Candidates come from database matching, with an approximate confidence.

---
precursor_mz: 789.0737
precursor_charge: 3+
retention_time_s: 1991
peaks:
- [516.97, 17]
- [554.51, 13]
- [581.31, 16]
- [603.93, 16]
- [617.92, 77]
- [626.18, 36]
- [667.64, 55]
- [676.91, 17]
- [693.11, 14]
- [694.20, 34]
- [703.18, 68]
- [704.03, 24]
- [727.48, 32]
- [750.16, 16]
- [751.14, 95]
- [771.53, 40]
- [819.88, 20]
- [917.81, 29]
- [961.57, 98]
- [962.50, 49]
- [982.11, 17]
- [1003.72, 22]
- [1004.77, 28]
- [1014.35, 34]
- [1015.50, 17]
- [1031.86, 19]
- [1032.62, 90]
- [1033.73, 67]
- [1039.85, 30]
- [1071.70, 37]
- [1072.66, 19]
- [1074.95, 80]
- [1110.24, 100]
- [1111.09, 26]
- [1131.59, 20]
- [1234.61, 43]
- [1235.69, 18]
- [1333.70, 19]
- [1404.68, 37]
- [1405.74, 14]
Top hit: DLAGRPTVGFGYVAYATHEAAAK
Match probability: 0.99
Next best: none in contention
Formula: C107H161N29O32; Theoretical neutral mass: 2364.1862 Da; Bonds covered: 12 of 22; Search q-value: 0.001; Protein's organism: Trypanosoma brucei; Measured neutral mass: 2364.199 Da
Labelled peaks:
y10^2 516.97
b12^2 617.92
y6 626.18
b13^2 667.64
b14^2 703.18
y7 727.48
y14^2 750.16
y22^3 751.14
b16^2 819.88
y9 961.57
y9 13C 962.50
b19^2 1003.72
b10 1014.35
b10 13C 1015.50
y10 1032.62
b11 1071.70
b11 13C 1072.66
b21^2 1074.95
b22^2 1110.24
y11 1131.59
b12 1234.61
b12 13C 1235.69
b13 1333.70
b14 1404.68
b14 13C 1405.74

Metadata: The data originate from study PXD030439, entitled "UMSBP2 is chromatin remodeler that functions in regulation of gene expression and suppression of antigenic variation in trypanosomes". The sample under study is from Trypanosoma brucei. Cell lysate passed over TbUMSBP2 affinity column; high-salt eluates separated by SDS-PAGE, bands excised and trypsin-digested; peptides analysed by LC-MS/MS on LTQ Orbitrap. Sample details: material: cell lysate; treatment: affinity pull-down with TbUMSBP2 bait; extract: high-salt eluate, SDS-PAGE gel band, tryptic digest. The digest was prepared with trypsin. The measurements used LTQ Orbitrap as the mass spectrometer and CID for fragmentation. Fragment tolerance: 0.5 m/z.